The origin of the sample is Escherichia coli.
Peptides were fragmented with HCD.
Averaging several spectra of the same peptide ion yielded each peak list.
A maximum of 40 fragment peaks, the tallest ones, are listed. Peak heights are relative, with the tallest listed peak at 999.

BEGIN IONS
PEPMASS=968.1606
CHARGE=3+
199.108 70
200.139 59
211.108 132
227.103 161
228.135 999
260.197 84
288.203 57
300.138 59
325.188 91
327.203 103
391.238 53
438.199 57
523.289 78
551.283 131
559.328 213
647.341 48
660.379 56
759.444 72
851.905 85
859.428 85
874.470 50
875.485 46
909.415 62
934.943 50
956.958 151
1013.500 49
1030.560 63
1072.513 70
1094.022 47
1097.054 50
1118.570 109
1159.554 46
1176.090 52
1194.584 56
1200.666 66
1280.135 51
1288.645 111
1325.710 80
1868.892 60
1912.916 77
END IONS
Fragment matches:
260.197	y2
391.238	y3
559.328	y5
660.379	y6
759.444	y7
874.470	y8
1030.560	y10
1200.666	y12
1912.916	y18
956.958	y18^2+
1013.500	y19^2+
1118.570	y21^2+
1288.645	y24^2+
859.428	y24^3+
228.135	b2
327.203	b3
1280.135	y24-17^2+
211.108	b2-17
200.139	a2
199.108	internal TP
227.103	internal PE
300.138	internal PAM
325.188	internal NPI
438.199	internal PENP
551.283	internal PENPI
875.485	y8 13C
Candidate sequences:
1) LNVPENPIIPYIEGDGIGVDVTPAMLK and a potassium ion in place of a proton (+37.956 Da), position not fixed by the fragments | 99%
Protein: Isocitrate dehydrogenase [NADP] (icd, P08200) | Species: Escherichia coli